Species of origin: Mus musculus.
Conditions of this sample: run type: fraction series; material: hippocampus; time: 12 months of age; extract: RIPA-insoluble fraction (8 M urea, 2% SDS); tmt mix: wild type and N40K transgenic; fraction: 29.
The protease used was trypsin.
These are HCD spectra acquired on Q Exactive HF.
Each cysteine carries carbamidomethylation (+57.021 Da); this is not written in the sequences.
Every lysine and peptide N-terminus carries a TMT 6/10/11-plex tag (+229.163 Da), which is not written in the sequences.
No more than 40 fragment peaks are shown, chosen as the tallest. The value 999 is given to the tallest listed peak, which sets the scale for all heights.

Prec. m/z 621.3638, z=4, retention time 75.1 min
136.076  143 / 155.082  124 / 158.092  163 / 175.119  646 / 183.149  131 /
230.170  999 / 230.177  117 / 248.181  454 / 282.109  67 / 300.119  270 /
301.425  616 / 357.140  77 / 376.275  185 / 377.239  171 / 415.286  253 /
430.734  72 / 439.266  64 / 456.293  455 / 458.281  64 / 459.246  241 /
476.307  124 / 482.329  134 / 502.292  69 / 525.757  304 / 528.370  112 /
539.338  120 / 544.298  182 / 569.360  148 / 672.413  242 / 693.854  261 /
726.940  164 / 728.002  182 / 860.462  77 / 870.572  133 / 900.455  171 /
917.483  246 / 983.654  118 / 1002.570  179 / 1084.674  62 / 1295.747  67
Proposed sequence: RLSCNGLGPSDLLGKPLAR, very strong
Modifications: only the fixed ones
Molecular formula: C102[13C]8H190N30[15N]2O30S
Theoretical neutral mass: 2481.4255 Da
Error: +0.2 ppm
Bonds covered: 9 of 18
Residues the ladder does not order: R1-N5, P9-D11, G14-K15, P16-A18
Ions assigned:
136.076  143 "n/a" / 155.082  124 "n/a" / 158.092  163 "y1-NH3" / 175.119  646 "y1" / 183.149  131 "n/a" /
230.170  999 "cleaved tag" / 230.177  117 "n/a" / 248.181  454 "n/a" / 282.109  67 "internal PSD-H2O" / 300.119  270 "internal PSD" /
301.425  616 "n/a" / 357.140  77 "internal GPSD" / 376.275  185 "n/a" / 377.239  171 "n/a" / 415.286  253 "n/a" /
430.734  72 "b5++" / 439.266  64 "y4-NH3" / 456.293  455 "y4" / 458.281  64 "n/a" / 459.246  241 "b6++" /
476.307  124 "n/a" / 482.329  134 "b2-NH3" / 502.292  69 "n/a" / 525.757  304 "n/a" / 528.370  112 "internal LGK" /
539.338  120 "n/a" / 544.298  182 "b8++" / 569.360  148 "b3-NH3" / 672.413  242 "n/a" / 693.854  261 "b11++" /
726.940  164 "y12++" / 728.002  182 "n/a" / 860.462  77 "b5" / 870.572  133 "y6" / 900.455  171 "b6-NH3" /
917.483  246 "b6" / 983.654  118 "y7" / 1002.570  179 "n/a" / 1084.674  62 "n/a" / 1295.747  67 "n/a"